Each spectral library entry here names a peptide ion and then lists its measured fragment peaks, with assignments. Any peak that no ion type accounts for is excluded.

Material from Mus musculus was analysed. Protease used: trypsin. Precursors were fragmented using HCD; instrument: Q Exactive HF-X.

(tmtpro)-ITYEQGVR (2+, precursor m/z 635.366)
112.088	17	R-NH3 immonium
136.077	66	Y immonium
158.094	36	y1-NH3
175.121	100	y1
257.164	16	y2-NH3
305.218	45	tag ion
314.185	18	y3-NH3
390.306	30	a1
418.303	48	b1
442.245	17	y4-NH3
459.272	81	y4
519.350	31	b2
682.416	30	b3
751.378	15	y6
811.460	49	b4
852.430	44	y7
939.519	17	b5
996.537	26	b6
Confidence in the match: firm, 99%

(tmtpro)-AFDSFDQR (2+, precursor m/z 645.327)
112.087	4	R-NH3 immonium
120.081	14	F immonium
158.093	4	y1-NH3
175.119	18	y1
235.108	2	int(SF)
244.093	3	int(DQ)
285.167	6	y2-H2O
286.151	14	y2-NH3
303.178	100	y2
305.215	3	tag ion
348.258	2	a1
350.136	4	int(FDS)
376.254	6	b1
401.179	2	y3-NH3
523.323	3	b2
638.350	11	b3
652.306	29	y5
725.382	6	b4
872.450	2	b5
914.398	2	y7
987.479	13	b6
Confidence in the match: firm, 99%